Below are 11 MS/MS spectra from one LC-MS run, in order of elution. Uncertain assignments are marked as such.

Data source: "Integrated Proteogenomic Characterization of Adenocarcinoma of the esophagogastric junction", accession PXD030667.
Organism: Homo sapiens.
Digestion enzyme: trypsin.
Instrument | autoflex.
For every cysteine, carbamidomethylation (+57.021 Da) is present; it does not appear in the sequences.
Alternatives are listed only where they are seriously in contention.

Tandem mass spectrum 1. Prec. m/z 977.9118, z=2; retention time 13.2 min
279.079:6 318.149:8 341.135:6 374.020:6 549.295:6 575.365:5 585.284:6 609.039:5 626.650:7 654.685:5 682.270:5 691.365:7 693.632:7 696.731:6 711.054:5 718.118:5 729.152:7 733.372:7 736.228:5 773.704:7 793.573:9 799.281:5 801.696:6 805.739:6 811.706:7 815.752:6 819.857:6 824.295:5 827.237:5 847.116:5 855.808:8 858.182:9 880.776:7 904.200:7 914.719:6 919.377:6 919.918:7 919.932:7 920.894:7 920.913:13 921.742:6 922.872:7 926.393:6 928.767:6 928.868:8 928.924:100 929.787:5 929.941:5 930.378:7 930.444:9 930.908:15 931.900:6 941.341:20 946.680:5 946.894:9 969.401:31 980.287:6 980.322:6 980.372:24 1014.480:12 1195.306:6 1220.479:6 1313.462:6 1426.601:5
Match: SRS(ph)RDSGDENEPIQER (confidence 25%) / SRSRDS(ph)GDENEPIQER (confidence 20%) / S(ph)RSRDSGDENEPIQER (confidence 10%)
Measured neutral mass: 1953.809 Da
Ions assigned (top candidate): 1014.480 [y8] | 682.270 [b5] | 941.341 [b8] | 1313.462 [b11] | 928.924 [parent-H3PO4 2+] | 969.401 [parent-NH3 2+]

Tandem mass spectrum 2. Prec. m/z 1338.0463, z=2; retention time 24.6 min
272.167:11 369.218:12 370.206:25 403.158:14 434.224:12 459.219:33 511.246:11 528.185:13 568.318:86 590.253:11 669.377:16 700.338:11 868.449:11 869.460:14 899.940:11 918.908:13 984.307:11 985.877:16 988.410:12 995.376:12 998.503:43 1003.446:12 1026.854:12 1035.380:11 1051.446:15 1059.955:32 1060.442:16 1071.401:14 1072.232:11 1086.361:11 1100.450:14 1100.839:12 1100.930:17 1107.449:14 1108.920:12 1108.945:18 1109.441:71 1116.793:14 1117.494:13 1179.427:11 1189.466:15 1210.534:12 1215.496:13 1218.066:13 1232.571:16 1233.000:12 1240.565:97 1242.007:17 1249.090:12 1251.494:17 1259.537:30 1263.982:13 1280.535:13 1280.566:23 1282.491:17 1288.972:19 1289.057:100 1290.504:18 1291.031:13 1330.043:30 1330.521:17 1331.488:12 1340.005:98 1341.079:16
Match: SASNVPSGKS(ph)T(ph)DEEEEAQTPQAPR (confidence 60%) / SASNVPS(ph)GKS(ph)TDEEEEAQTPQAPR (confidence 15%) / SASNVPS(ph)GKST(ph)DEEEEAQTPQAPR (confidence 10%)
Species: Homo sapiens | Measured neutral mass: 2674.078 Da
Ions assigned (top candidate): 272.167 [y2] | 568.318 [y5] | 669.377 [y6] | 868.449 [y8] | 1108.945 [y19 2+] | 1215.496 [y21 2+] | 459.219 [b5] | 700.338 [b8] | 1059.955 [y19-H3PO4 2+] | 1242.007 [b23-H2O 2+] | 1289.057 [parent-H3PO4 2+] | 370.206 [int. PSGK]

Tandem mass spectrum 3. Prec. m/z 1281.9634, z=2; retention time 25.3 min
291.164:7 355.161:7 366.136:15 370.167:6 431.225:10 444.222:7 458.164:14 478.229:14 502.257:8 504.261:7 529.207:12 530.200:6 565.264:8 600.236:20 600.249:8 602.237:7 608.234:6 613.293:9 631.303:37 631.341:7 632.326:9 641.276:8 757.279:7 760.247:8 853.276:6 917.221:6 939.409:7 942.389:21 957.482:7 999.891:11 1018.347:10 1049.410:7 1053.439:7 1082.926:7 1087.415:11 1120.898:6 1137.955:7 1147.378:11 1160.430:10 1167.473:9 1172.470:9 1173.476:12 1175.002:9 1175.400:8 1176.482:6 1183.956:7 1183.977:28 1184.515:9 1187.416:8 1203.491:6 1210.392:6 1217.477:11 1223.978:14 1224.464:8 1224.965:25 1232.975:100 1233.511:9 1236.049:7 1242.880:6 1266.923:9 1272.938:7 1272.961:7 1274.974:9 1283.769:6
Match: SKFDS(ph)DEEEEDTENVEAAS(ph)SGK (confidence 80%) / SKFDS(ph)DEEEEDTENVEAASS(ph)GK (confidence 10%) / S(ph)KFDSDEEEEDTENVEAAS(ph)SGK (confidence 5%)
Species: Homo sapiens | Measured neutral mass: 2561.912 Da
Ions assigned (top candidate): 291.164 [y3] | 458.164 [y4] | 529.207 [y5] | 600.236 [y6] | 942.389 [y9] | 1172.470 [y11] | 478.229 [b4] | 760.247 [b6] | 1018.347 [b8] | 1147.378 [b9] | 431.225 [y5-H3PO4] | 502.257 [y6-H3PO4] | 631.303 [y7-H3PO4] | 1053.439 [y10-H2O] | 1049.410 [b9-H3PO4] | 1232.975 [parent-H3PO4 2+] | 1272.961 [parent-H2O 2+] | 1173.476 [y11 iso1]

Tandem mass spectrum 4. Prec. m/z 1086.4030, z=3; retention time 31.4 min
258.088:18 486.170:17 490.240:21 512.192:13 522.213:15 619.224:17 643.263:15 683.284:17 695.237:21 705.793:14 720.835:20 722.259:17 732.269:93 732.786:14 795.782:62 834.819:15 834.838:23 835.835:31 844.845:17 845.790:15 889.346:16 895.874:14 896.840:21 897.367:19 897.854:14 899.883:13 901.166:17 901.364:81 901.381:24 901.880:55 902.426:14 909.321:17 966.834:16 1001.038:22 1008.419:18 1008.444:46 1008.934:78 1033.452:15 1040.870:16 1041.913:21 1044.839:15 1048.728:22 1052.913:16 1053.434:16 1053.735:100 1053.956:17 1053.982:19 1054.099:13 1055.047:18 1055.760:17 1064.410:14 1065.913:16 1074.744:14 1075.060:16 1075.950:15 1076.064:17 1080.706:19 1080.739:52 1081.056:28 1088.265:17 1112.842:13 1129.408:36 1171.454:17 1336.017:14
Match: CPAPGDTQHS(ph)EEAEPEPSQEAES(ph)GSWER (confidence 20%) / CPAPGDT(ph)QHSEEAEPEPSQEAES(ph)GSWER (confidence 10%) / CPAPGDTQHS(ph)EEAEPEPS(ph)QEAESGSWER (confidence 5%) / CPAPGDTQHSEEAEPEPSQEAES(ph)GS(ph)WER (confidence 5%)
Measured neutral mass: 3256.187 Da
Ions assigned (top candidate): 490.240 [y3] | 834.838 [y14 2+] | 258.088 [b2] | 695.237 [b12 2+] | 1064.410 [b19 2+] | 722.259 [b13-NH3 2+] | 834.819 [b15-H2O 2+] | 1053.735 [parent-H3PO4 3+] | 1080.739 [parent-NH3 3+]

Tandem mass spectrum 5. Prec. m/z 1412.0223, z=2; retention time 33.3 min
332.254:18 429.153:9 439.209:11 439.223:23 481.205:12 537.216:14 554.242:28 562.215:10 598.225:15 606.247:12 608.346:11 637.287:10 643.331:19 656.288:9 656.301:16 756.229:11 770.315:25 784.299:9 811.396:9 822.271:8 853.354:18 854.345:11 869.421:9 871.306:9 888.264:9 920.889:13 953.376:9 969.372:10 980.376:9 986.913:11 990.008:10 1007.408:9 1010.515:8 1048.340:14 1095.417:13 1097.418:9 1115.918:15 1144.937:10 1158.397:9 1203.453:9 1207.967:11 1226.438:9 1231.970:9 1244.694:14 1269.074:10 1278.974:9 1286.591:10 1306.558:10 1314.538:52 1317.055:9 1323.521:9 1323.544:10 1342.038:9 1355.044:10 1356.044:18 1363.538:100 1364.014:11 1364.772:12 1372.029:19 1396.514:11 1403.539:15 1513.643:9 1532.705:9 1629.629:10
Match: GLMAGGRPEGQYS(ph)EDEDT(ph)DTDEYK (confidence 70%) / GLMAGGRPEGQYS(ph)EDEDTDT(ph)DEYK (confidence 15%)
Species: Homo sapiens | Measured neutral mass: 2822.030 Da
Ions assigned (top candidate): 439.223 [y3] | 554.242 [y4] | 770.315 [y6] | 643.331 [b7] | 869.421 [b9] | 537.216 [y4-NH3] | 637.287 [y5-H2O] | 853.354 [y7-H3PO4] | 1048.340 [y8-H2O] | 1097.418 [y9-H3PO4] | 1286.591 [b13-H3PO4]

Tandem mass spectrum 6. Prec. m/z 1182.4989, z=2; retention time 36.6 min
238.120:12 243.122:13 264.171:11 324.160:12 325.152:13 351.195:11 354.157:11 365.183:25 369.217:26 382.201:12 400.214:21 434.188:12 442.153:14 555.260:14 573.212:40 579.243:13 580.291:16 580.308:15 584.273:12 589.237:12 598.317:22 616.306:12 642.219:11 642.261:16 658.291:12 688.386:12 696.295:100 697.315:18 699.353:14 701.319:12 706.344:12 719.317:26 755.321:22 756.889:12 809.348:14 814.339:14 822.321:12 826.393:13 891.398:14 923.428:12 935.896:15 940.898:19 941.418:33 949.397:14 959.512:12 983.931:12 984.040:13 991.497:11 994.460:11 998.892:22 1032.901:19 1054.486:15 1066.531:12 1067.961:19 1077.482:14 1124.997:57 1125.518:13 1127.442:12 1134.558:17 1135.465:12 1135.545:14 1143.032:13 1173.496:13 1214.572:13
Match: LPASPSGSEDLSSVSSS(ph)PTSS(ph)PK (confidence 20%) / LPASPSGSEDLSS(ph)VSSSPTSS(ph)PK (confidence 15%) / LPASPSGSEDLSSVS(ph)SSPTSS(ph)PK (confidence 15%) / LPASPSGSEDLS(ph)SVSSSPTSS(ph)PK (confidence 10%)
Measured neutral mass: 2362.983 Da
Ions assigned (top candidate): 696.295 [y6] | 369.217 [b4] | 826.393 [b9] | 941.418 [b10] | 400.214 [y4-H3PO4] | 598.317 [y6-H3PO4] | 949.397 [y19-H3PO4 2+] | 1032.901 [y20-H2O 2+] | 264.171 [b3-H2O] | 1173.496 [parent-H2O 2+] | 573.212 [int. PSGSED]

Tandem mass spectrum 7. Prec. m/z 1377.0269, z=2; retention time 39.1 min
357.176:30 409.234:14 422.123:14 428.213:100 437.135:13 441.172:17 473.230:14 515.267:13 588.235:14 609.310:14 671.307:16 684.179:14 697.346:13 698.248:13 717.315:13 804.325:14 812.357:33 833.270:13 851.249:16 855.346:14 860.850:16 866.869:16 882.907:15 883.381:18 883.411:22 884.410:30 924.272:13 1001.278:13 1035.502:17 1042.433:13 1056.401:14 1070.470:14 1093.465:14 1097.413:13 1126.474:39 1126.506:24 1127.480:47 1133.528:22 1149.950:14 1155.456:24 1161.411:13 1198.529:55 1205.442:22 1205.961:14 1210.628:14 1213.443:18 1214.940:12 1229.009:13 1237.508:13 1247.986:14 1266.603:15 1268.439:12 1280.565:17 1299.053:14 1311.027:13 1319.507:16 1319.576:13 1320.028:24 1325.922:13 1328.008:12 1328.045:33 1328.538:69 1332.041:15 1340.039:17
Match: VQEAQDSDSDS(ph)EGGAAGGEADM(ox)DFLR (confidence 35%) / VQEAQDS(ph)DSDSEGGAAGGEADM(ox)DFLR (confidence 30%) / VQEAQDSDS(ph)DSEGGAAGGEADM(ox)DFLR (confidence 25%)
Species: Homo sapiens | Measured neutral mass: 2752.039 Da
Ions assigned (top candidate): 697.346 [y5] | 812.357 [y6] | 883.411 [y7] | 1126.474 [y10] | 357.176 [b3] | 428.213 [b4] | 671.307 [b6] | 1149.950 [y23-H3PO4 2+] | 855.346 [b8-H2O] | 1328.045 [parent-H3PO4 2+] | 1127.480 [y10 iso1] | 1328.538 [parent-H3PO4 2+ iso1]

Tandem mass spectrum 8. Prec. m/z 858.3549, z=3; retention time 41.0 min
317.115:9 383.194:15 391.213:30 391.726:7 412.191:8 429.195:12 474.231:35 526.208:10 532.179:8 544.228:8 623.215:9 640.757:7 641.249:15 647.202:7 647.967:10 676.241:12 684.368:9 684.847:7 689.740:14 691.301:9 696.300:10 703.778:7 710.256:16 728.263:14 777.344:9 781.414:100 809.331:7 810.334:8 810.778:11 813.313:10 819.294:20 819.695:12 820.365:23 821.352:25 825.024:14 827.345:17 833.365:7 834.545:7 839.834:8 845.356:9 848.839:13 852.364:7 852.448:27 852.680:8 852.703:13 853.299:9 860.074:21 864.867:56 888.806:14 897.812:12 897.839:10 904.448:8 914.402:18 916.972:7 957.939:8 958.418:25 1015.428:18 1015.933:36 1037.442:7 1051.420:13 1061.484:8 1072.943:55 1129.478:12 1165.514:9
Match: EDALDDSVSSSSVHAS(ph)PLASS(ph)PVR (confidence 70%) / EDALDDSVSSSSVHAS(ph)PLAS(ph)SPVR (confidence 15%)
Measured neutral mass: 2572.043 Da
Ions assigned (top candidate): 696.300 [y6] | 821.352 [y15 2+] | 864.867 [y16 2+] | 914.402 [y17 2+] | 1015.428 [y19 2+] | 1072.943 [y20 2+] | 1129.478 [y21 2+] | 429.195 [b4] | 544.228 [b5] | 845.356 [b8] | 526.208 [b5-H2O] | 641.249 [b6-H2O] | 728.263 [b7-H2O] | 827.345 [b8-H2O] | 852.364 [parent-H2O 3+] | 852.680 [parent-NH3 3+] | 852.703 [parent-H2O 3+ iso1] | 1015.933 [y19 2+ iso1]

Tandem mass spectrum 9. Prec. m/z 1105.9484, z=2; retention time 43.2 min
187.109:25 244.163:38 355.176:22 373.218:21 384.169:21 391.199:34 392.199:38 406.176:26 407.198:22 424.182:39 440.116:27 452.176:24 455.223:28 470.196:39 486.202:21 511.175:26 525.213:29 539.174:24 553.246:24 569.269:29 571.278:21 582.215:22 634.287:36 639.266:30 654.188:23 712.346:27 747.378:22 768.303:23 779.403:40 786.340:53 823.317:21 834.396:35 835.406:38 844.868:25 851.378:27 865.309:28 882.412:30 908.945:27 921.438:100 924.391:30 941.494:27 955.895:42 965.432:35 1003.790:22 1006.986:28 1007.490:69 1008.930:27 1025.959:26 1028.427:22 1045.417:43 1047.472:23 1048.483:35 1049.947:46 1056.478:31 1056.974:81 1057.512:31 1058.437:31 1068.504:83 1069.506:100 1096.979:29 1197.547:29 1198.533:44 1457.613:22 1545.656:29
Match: SVAS(ph)NQSEMEFSSLQDM(ox)PK (confidence 55%) / SVASNQS(ph)EMEFSSLQDM(ox)PK (confidence 25%) / S(ph)VASNQSEMEFSSLQDM(ox)PK (confidence 20%)
Species: Homo sapiens | Measured neutral mass: 2209.882 Da
Ions assigned (top candidate): 244.163 [y2] | 391.199 [y3] | 634.287 [y5] | 747.378 [y6] | 834.396 [y7] | 921.438 [y8] | 1068.504 [y9] | 1197.547 [y10] | 1457.613 [y12] | 187.109 [b2] | 569.269 [b6-H3PO4] | 865.309 [b8-H2O] | 1045.417 [b10-H3PO4] | 1056.974 [parent-H3PO4 2+] | 1069.506 [y9 iso1]

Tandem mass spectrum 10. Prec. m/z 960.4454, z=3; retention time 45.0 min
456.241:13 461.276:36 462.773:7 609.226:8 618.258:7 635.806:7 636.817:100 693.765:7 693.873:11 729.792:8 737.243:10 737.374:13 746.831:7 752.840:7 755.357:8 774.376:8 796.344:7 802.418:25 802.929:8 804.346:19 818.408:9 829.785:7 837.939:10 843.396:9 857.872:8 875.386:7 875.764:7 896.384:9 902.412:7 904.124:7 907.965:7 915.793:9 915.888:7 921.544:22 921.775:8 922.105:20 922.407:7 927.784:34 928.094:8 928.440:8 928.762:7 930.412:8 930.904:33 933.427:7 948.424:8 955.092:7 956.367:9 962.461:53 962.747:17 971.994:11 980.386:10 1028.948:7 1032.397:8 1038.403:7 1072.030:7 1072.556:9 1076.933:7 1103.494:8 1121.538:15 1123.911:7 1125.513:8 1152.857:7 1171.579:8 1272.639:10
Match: NQS(ph)PTEAEKPASSSLPSS(ph)PPPQLLTR (confidence 70%) / NQS(ph)PTEAEKPASSSLPS(ph)SPPPQLLTR (confidence 15%)
Measured neutral mass: 2878.314 Da
Ions assigned (top candidate): 921.544 [y8] | 461.276 [y8 2+] | 1272.639 [y11] | 636.817 [y11 2+] | 971.994 [y18 2+] | 1072.030 [y20 2+] | 737.243 [b6] | 804.346 [b15 2+] | 896.384 [b17 2+] | 1076.933 [b20 2+] | 755.357 [b15-H3PO4 2+] | 930.904 [b18-H3PO4 2+] | 927.784 [parent-H3PO4 3+]

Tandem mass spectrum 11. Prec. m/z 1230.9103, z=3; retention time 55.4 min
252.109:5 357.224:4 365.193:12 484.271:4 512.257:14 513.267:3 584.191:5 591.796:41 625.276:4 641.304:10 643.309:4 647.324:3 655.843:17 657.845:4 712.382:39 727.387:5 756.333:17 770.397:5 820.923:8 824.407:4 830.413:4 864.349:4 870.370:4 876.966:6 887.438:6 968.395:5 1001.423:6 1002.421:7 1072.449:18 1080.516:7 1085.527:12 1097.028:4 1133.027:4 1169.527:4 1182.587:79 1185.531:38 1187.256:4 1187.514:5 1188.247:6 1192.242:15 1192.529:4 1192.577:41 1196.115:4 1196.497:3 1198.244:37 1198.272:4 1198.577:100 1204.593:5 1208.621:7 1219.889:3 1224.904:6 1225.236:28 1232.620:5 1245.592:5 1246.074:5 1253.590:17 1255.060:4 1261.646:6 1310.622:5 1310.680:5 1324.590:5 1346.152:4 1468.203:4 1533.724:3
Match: HNLFEDNMALPSES(ph)VSSLTDLKPPTGSNQASPAR (confidence 40%) / HNLFEDNMALPSESVSS(ph)LTDLKPPTGSNQASPAR (confidence 25%) / HNLFEDNMALPSESVS(ph)SLTDLKPPTGSNQASPAR (confidence 25%) / HNLFEDNMALPS(ph)ESVSSLTDLKPPTGSNQASPAR (confidence 5%)
Species: Homo sapiens | Measured neutral mass: 3689.709 Da
Ions assigned (top candidate): 830.413 [y8] | 887.438 [y9] | 1085.527 [y11] | 1182.587 [y12] | 591.796 [y12 2+] | 1310.680 [y13] | 655.843 [y13 2+] | 712.382 [y14 2+] | 876.966 [y17 2+] | 1097.028 [y21 2+] | 1253.590 [y24 2+] | 1468.203 [y28 2+] | 252.109 [b2] | 365.193 [b3] | 512.257 [b4] | 641.304 [b5] | 756.333 [b6] | 870.370 [b7] | 1001.423 [b8] | 1072.449 [b9] | 1185.531 [b10] | 1255.060 [b22 2+] | 647.324 [y13-NH3 2+] | 1204.593 [y24-H3PO4 2+] | 1246.074 [b22-H2O 2+] | 1198.244 [parent-H3PO4 3+] | 1224.904 [parent-H2O 3+] | 1225.236 [parent-NH3 3+] | 1198.577 [parent-H3PO4 3+ iso1]